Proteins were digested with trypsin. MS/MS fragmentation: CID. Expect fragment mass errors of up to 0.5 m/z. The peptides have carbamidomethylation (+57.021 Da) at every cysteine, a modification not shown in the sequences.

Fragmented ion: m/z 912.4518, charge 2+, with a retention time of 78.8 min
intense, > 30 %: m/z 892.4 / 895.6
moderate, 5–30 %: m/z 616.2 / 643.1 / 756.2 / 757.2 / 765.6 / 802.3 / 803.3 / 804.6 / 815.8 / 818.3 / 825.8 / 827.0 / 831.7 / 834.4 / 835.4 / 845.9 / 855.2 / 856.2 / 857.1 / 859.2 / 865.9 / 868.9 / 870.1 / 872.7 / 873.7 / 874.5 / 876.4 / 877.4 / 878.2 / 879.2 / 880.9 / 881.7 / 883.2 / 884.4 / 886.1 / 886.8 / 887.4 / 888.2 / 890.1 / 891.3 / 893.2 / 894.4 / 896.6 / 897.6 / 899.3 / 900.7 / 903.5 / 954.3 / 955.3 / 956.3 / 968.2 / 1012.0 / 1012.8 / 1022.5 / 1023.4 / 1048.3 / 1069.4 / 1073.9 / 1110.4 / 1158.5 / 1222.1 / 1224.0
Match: unidentified
Precursor neutral mass: 1822.889 Da